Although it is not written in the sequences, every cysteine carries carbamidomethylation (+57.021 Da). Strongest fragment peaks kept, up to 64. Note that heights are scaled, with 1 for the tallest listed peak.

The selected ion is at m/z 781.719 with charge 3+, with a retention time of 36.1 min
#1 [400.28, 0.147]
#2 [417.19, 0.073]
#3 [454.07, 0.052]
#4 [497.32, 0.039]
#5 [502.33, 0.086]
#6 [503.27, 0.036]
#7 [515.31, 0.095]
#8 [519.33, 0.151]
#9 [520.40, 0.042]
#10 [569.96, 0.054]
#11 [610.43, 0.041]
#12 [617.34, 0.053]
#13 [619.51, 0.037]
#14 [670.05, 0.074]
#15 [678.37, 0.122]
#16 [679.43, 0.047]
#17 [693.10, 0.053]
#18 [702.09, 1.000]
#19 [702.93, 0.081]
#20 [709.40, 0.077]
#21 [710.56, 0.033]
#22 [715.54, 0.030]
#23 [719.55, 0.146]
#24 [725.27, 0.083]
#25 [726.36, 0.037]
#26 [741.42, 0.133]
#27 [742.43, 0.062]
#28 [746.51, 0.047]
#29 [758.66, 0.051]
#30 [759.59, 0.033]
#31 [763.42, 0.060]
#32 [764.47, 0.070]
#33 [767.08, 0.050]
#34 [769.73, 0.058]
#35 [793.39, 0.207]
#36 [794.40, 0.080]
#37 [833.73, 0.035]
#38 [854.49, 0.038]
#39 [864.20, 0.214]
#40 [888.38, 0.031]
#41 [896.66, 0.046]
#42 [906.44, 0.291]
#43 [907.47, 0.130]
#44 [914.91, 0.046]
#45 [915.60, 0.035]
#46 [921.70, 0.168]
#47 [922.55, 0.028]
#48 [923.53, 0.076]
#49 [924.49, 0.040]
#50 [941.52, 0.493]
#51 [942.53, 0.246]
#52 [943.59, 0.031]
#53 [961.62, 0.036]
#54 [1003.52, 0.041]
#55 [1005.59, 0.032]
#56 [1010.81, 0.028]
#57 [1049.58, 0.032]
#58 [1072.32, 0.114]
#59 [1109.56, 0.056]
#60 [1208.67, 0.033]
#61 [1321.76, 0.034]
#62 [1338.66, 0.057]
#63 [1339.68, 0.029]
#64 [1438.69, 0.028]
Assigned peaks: 400.28 [y(3)], 515.31 [y(4)], 678.37 [y(5)], 793.39 [y(6)], 906.44 [y(7)], 1005.59 [y(8)], 702.09 [y(12)²⁺], 758.66 [y(13)²⁺], 864.20 [y(15)²⁺], 921.70 [y(16)²⁺], 1072.32 [y(19)²⁺], 502.33 [b(5)], 617.34 [b(6)], 941.52 [b(9)], 1338.66 [b(13)], 670.05 [b(13)²⁺], 719.55 [b(14)²⁺], 497.32 [y(4)-H2O], 923.53 [b(9)-H2O], 679.43 [y(5) iso1], 794.40 [y(6) iso1], 907.47 [y(7) iso1], 942.53 [b(9) iso1], 1339.68 [b(13) iso1]
Assignment: SLPGFDPNLPGNEVLDYDPQR
Probability: 99%
Calculated monoisotopic mass: 2342.1179 Da
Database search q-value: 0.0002
From protein: ABC transporter substrate-binding protein (dppA, A0A045KE34)
Taxon: Mycobacterium tuberculosis
Neutral mass: 2342.135 Da
Order not shown by the fragments: S1-L2, P3-F5, P7-N8, P10-E13, P19-R21

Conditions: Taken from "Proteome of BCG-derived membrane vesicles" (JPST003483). Sampled organism(s): Mycobacterium tuberculosis variant bovis BCG. Experimental condition: strain: BCG; material: membrane vesicles; extract: SDS-PAGE in-gel tryptic digest. Digestion of the proteins employed trypsin. What were the spectra measured on? LTQ Orbitrap Velos Pro. The fragment scans are low resolution (about ±0.5 m/z).